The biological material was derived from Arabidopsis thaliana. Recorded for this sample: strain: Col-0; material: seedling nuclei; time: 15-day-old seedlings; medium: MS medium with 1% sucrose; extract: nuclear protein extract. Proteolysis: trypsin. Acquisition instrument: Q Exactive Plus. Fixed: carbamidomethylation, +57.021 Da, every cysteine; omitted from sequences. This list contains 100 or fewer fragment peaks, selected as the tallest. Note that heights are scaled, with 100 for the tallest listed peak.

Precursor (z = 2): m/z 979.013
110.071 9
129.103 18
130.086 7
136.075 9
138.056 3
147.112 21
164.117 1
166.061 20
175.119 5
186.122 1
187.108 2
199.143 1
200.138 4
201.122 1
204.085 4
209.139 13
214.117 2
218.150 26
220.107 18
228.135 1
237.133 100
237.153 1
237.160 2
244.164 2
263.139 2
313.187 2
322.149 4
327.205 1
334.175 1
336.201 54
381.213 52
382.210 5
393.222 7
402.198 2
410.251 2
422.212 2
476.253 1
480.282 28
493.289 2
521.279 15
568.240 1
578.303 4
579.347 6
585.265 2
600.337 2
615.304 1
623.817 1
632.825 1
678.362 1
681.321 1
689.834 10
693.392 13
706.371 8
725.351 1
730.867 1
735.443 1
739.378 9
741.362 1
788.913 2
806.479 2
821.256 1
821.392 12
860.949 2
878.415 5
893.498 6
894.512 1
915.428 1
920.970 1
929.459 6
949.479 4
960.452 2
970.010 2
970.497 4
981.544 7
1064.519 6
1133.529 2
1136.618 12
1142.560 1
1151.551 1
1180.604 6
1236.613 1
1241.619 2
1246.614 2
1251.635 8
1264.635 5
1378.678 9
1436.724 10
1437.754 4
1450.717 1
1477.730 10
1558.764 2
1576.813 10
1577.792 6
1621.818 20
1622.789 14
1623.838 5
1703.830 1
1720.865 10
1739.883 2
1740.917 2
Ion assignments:
| m/z | ion |
|---|---|
| 110.071 | immonium H |
| 129.103 | y1-H2O |
| 130.086 | y1-NH3 |
| 136.075 | immonium Y |
| 147.112 | y1 |
| 186.122 | int NV-CO |
| 187.108 | int VS |
| 199.143 | int VV |
| 200.138 | y2-H2O |
| 201.122 | y2-NH3 |
| 209.139 | a2 |
| 214.117 | int NV |
| 218.150 | y2 |
| 228.135 | int IN |
| 237.133 | b2 |
| 263.139 | int VY |
| 313.187 | int NVV |
| 327.205 | int INV |
| 334.175 | int VYA |
| 336.201 | b3 |
| 381.213 | y3 |
| 393.222 | b4 |
| 402.198 | int SSIN |
| 422.212 | int HVGQ |
| 476.253 | int NVVY |
| 480.282 | y4 |
| 493.289 | a5 |
| 521.279 | b5 |
| 578.303 | b6 |
| 579.347 | y5 |
| 623.817 | b13-H2O++ |
| 632.825 | b13++ |
| 681.321 | b14-NH3++ |
| 689.834 | b14++ |
| 693.392 | y6 |
| 706.371 | b7 |
| 730.867 | b15-NH3++ |
| 739.378 | b15++ |
| 788.913 | b16++ |
| 806.479 | y7 |
| 821.392 | b8 |
| 860.949 | y17++ |
| 878.415 | b9 |
| 893.498 | y8 |
| 920.970 | y18-NH3++ |
| 929.459 | y18++ |
| 960.452 | b10-NH3 |
| 970.010 | precursor-H2O++ |
| 970.497 | precursor-NH3++ |
| 1064.519 | b11 |
| 1133.529 | b12-H2O |
| 1136.618 | y11 |
| 1151.551 | b12 |
| 1246.614 | b13-H2O |
| 1251.635 | y12 |
| 1264.635 | b13 |
| 1378.678 | b14 |
| 1436.724 | y14 |
| 1477.730 | b15 |
| 1576.813 | b16 |
| 1621.818 | y16 |
| 1703.830 | y17-NH3 |
| 1720.865 | y17 |
| 1739.883 | b17 |
Best hit: VHVGQGQDGVSSINVVYAK [99%]
Modifications: none; Molecular formula: C85H137N25O28; Calculated monoisotopic mass: 1956.0065 Da; Matched intensity: 81%; Bonds covered: 17 of 18; Protein match: Jacalin-related lectin 33 (JAL33, O04311); Species: Arabidopsis thaliana; Residues the ladder does not order: V10-S11